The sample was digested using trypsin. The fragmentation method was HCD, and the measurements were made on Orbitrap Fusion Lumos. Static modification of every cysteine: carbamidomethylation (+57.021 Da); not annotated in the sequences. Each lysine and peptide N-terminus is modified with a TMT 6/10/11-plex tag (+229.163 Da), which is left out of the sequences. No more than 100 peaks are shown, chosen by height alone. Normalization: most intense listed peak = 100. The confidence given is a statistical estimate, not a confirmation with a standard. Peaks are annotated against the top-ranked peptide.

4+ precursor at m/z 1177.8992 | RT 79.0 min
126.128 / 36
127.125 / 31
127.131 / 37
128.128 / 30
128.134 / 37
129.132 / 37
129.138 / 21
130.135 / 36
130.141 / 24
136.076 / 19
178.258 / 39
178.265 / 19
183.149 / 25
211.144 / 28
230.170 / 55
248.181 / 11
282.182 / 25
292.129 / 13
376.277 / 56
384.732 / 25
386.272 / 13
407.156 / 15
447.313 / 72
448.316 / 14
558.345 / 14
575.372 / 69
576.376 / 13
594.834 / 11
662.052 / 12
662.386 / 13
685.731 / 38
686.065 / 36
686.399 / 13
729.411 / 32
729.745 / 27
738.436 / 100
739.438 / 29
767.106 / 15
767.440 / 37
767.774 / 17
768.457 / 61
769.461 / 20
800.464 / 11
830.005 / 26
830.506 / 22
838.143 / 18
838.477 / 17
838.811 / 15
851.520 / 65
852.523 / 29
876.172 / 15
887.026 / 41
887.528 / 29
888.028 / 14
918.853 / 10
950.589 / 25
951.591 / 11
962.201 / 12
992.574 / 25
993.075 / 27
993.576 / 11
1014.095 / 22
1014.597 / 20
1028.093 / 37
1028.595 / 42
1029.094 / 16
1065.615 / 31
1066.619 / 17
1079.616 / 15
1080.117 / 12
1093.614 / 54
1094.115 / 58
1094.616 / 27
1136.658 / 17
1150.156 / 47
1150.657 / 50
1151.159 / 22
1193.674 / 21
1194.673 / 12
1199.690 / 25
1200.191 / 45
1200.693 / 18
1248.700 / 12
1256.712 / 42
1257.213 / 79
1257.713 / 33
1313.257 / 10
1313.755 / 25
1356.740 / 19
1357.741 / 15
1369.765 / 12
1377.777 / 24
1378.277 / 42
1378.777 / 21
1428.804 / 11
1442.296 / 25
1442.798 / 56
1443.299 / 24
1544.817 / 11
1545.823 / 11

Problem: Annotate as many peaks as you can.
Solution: y1 376.277; y2 447.313; y3 575.372; y4 738.436; y5 851.520; y6 950.589; y7 1065.615; y8 1193.674; y9 1356.740; y11 1544.817; b1 386.272; b5 768.457; b5++ 384.732; b9++ 594.834; b11++ 830.005; b12++ 887.026; b14++ 992.574; b14+++ 662.052; b15++ 1028.093; b15+++ 685.731; b16++ 1093.614; b16+++ 729.411; b17++ 1150.156; b17+++ 767.106; b18++ 1199.690; b19++ 1256.712; b19+++ 838.143; b20++ 1313.257; b21++ 1377.777; b21+++ 918.853; b22++ 1442.296; y3-NH3 558.345; int PL-CO 183.149; int PL 211.144; int PLA 282.182; int YQ 292.129; int YQD 407.156; imm Y 136.076; cleaved tag 230.170; reporter ion 126.128; reporter ion 127.125; reporter ion 127.131; reporter ion 128.128; reporter ion 128.134; reporter ion 129.132; reporter ion 129.138; reporter ion 130.135; reporter ion 130.141; y2 M+1 448.316; y3 M+1 576.376; b14+++ M+1 662.386; b15+++ M+1 686.065; b15+++ M+2 686.399; b16+++ M+1 729.745; y4 M+1 739.438; b17+++ M+1 767.440; b17+++ M+2 767.774; b5 M+1 769.461; b11++ M+1 830.506; b19+++ M+1 838.477; b19+++ M+2 838.811; y5 M+1 852.523; b12++ M+1 887.528; b12++ M+2 888.028; y6 M+1 951.591; b14++ M+1 993.075; b14++ M+2 993.576; b15++ M+1 1028.595; b15++ M+2 1029.094; y7 M+1 1066.619; b16++ M+1 1094.115; b16++ M+2 1094.616; b17++ M+1 1150.657; b17++ M+2 1151.159; y8 M+1 1194.673; b18++ M+1 1200.191; b18++ M+2 1200.693; b19++ M+1 1257.213; b19++ M+2 1257.713; b20++ M+1 1313.755; y9 M+1 1357.741; b21++ M+1 1378.277; b21++ M+2 1378.777; b22++ M+1 1442.798; b22++ M+2 1443.299; y11 M+1 1545.823

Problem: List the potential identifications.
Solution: RVPADTFTALKNPNAMLVNLEEPLASTYQDVLYQAK (0.99)

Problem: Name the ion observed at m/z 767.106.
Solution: The peak at m/z 767.106 is the ion b17+++, which here means the first 17 residues (RVPADTFTALKNPNAML), charge 3+.

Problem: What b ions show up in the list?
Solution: b1, b5, b9, b11, b12, b14, b15, b16, b17, b18, b19, b20, b21 and b22.

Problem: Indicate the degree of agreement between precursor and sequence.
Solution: Calculation gives m/z 1177.8961, hence an error of +2.6 ppm.